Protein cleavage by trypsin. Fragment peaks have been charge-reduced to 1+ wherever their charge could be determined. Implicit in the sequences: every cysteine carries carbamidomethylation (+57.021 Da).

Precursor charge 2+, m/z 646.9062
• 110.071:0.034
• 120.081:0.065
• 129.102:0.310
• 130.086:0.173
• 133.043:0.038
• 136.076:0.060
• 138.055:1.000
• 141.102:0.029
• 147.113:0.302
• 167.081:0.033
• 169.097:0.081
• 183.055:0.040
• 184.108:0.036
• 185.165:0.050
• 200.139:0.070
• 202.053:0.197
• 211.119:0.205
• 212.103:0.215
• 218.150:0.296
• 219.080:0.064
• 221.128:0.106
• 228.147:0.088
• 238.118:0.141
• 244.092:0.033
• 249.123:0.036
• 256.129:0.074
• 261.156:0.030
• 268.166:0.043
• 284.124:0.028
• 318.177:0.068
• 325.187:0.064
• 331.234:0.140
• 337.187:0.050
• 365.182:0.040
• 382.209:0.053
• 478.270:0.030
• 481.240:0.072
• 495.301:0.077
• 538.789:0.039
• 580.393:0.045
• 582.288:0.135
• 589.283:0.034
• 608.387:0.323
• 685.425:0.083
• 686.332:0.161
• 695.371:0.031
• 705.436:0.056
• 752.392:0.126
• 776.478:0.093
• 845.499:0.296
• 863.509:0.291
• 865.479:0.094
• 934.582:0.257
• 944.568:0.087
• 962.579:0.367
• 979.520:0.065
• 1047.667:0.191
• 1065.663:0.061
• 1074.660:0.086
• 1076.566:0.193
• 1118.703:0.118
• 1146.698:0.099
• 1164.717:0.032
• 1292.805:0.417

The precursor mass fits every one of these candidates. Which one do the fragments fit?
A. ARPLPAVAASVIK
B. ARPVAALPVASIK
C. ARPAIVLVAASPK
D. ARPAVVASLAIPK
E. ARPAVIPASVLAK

Answer: E, ARPAVIPASVLAK. A count of matched b and y ions gives 6 for A, 6 for B, 6 for C, 5 for D and 13 for E.

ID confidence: 99%
Assignments: 129.102 y_1-H2O, 130.086 y_1-NH3, 147.113 y_1, 200.139 y_2-H2O, 211.119 b_2-NH3, 218.150 y_2, 228.147 b_2, 238.118 internal PAS-H2O, 256.129 internal PAS, 268.166 internal PAV, 331.234 y_3, 495.301 b_5, 580.393 a_6, 608.387 b_6, 685.425 y_7, 705.436 b_7, 776.478 b_8, 845.499 b_9-H2O, 863.509 b_9, 934.582 a_10, 944.568 b_10-H2O, 962.579 b_10, 1065.663 y_11, 1118.703 a_12, 1146.698 b_12, 1292.805 prec